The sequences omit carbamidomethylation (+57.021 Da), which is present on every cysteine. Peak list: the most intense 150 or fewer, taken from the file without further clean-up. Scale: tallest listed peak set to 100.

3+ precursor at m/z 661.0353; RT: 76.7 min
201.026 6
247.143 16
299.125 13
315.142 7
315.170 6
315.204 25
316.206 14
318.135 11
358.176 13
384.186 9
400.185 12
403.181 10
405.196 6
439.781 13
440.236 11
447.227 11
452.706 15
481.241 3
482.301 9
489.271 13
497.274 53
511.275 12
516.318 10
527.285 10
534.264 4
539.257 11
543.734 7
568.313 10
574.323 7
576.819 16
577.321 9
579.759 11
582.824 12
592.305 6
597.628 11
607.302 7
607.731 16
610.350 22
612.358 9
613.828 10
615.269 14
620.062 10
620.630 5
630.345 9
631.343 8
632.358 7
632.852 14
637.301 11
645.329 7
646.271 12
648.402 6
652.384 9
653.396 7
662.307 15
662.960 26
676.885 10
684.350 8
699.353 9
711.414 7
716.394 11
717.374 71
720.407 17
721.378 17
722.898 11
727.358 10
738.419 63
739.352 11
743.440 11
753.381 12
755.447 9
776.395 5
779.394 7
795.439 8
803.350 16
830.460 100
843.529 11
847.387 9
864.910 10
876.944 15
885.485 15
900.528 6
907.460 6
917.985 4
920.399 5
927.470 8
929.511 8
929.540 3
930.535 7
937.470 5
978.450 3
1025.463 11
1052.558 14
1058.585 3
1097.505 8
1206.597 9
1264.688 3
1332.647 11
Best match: SPAQILQWQVLSN(deam)TVPAK
Confidence: medium
Neutral mass: 1980.084 Da
Marked peaks:
* 315.204 = y3 +PAK
* 630.345 = y6 +N(deam)TV
* 717.374 = y7 +S
* 830.460 = y8 +L
* 929.540 = y9 +V
* 384.186 = b4
* 497.274 = b5 +I
* 610.350 = b6 +L
* 738.419 = b7 +Q
* 1052.558 = b9 +WQ
* 1264.688 = b11 +VL
* 699.353 = y7-H2O
* 613.828 = y11-NH3²⁺
* 720.407 = b7-H2O
* 721.378 = b7-NH3
* 907.460 = b8-NH3
* 403.181 = internal-SN(deam)TV

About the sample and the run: Sample: Flavobacterium johnsoniae. The sample: medium: CYE medium. Protease for the digest: trypsin. The peptides were measured on timsTOF Pro.